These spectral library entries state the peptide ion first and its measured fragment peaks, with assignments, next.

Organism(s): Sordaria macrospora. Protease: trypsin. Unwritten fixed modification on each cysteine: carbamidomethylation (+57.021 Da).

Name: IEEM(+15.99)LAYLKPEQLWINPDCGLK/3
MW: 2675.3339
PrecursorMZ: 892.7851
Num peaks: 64
191.118 5
213.087 8 int(PD)
215.139 41 a2+
235.108 11 int(AY)
242.187 12 y2-H2O+
243.109 5
243.134 52 b2+
272.177 11 int(LW-CO)
277.085 15 int(EM(+15.99))
300.171 6 int(LW)
301.838 7
317.218 8 y3+
348.191 17 int(LAY)
355.160 19 int(PEQ)
369.214 7
372.175 34 b3+
388.120 16 int(EEM(+15.99)-H2O)
390.176 5
406.128 14 int(EEM(+15.99))
443.199 12
468.245 12 int(PEQL)
477.248 34 y4+
501.205 7 b4-H2O+
504.319 19
519.213 18 b4+
590.248 10
596.345 15
598.320 11
619.345 9
654.326 11 int(PEQLW)
689.330 100 y6+
703.338 14 b6+
712.361 19
732.428 12
759.396 5
767.408 9 int(PEQLWI)
782.413 10
786.343 10 y7-NH3+
803.372 98 y7+
825.447 11
845.512 23
849.937 5
866.394 9 b7+
872.477 9
895.503 9
916.454 69 y8+
943.521 11
979.489 6 b8+
988.013 13
992.585 25
1023.022 9 y17++
1023.531 29
1080.062 13
1102.531 73 y9+
1153.584 11
1186.116 5
1215.603 24 y10+
1218.101 11
1478.747 19
1569.784 68 y13+
1571.748 8
1697.851 34 y14+
1810.970 18 y15+
1954.036 9
Match confidence: firm, 99%

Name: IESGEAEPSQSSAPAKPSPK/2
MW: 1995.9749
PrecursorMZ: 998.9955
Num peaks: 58
187.072 1 int(GE)
201.087 4 int(EA)
215.140 2 a2+
243.134 4 b2+
244.165 8 y2+
258.108 3 int(GEA)
274.104 4 int(ESG)
286.105 1
297.191 5 int(PAK)
301.788 2
314.169 1 y3-NH3+
345.141 5 int(SGEA)
385.137 2
387.150 2 int(GEAE)
403.146 3 int(ESGE)
410.238 5 y4-H2O+
428.249 12 y4+
456.170 6
474.186 8
516.230 2 b5+
530.244 1
540.238 2
556.344 3 y5+
558.246 2
559.269 2 a6+
569.259 3 b6-H2O+
585.214 2
587.266 6 b6+
603.224 5
641.348 6 y13++
671.291 1
680.287 2
688.312 1 a7+
698.297 4 b7-H2O+
716.312 8 b7+
724.435 23 y7+
726.339 1
779.333 1
795.464 4 y8+
854.432 5
877.936 7 y18++
882.508 6 y9+
969.537 15 y10+
989.989 2 parent-H2O++
1024.199 1
1097.597 1 y11+
1184.614 3 y12+
1255.541 3 b13-H2O+
1263.653 5 y13-H2O+
1264.637 2 y13-NH3+
1273.548 3 b13+
1281.680 100 y13+
1282.658 11
1392.689 3 y14-H2O+
1410.726 12 y14+
1411.693 2
1481.762 12 y15+
1754.839 3 y18+
Match confidence: firm, 99%